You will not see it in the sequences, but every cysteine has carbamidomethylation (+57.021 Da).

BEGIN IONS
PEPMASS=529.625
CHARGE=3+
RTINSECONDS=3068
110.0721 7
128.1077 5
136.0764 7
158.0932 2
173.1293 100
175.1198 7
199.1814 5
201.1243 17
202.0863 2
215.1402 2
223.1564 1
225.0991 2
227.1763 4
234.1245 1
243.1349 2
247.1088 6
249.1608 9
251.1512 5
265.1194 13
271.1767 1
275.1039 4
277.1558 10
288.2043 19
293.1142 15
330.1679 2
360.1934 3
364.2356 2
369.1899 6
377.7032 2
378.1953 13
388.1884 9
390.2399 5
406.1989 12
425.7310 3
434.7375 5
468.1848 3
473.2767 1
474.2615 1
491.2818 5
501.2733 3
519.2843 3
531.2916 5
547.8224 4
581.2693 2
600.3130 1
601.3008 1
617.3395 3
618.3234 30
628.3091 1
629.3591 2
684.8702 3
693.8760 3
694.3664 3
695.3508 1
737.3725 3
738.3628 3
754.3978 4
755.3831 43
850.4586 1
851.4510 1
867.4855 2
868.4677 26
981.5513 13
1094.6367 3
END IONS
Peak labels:
173.1293	a2
755.3831	y6
618.3234	y5
868.4677	y7
288.2043	y2
201.1243	b2
293.1142	int. EY
265.1194	int. EY-CO
981.5513	y8
378.1953	y6(2+)
406.1989	int. LEY
277.1558	int. YL
388.1884	int. LEY-H2O
249.1608	int. YL-CO
175.1198	y1
136.0764	imm. Y
110.0721	imm. H
369.1899	y6-H2O(2+)
491.2818	y8(2+)
434.7375	y7(2+)
531.2916	y4
199.1814	int. LL-CO
390.2399	int. YLL
251.1512	int. LH
275.1039	int. EY-H2O
547.8224	y9(2+)
227.1763	int. LL
738.3628	y6-NH3
1094.6367	y9
684.8702	y11-H2O(2+)
737.3725	y6-H2O
693.8760	y11(2+)
519.2843	int. LEYL
425.7310	y7-H2O(2+)
468.1848	int. HSNQ(deam)
243.1349	int. LE
629.3591	y10(2+)
330.1679	b3
215.1402	int. LE-CO
364.2356	int. LLH
225.0991	int. HS
158.0932	y1-NH3
271.1767	y2-NH3
600.3130	y5-H2O
223.1564	int. LH-CO
601.3008	y5-NH3
850.4586	y7-H2O
First choice: SLEYLLLHSNQ(deam)LR (likely, 80%); SLEYLLLHSN(deam)QLR (long shot, 15%)
Localization is not certain.
Organism: Homo sapiens

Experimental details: The sample was taken from Homo sapiens. Proteolytic enzyme: trypsin. Method used for fragmentation: HCD.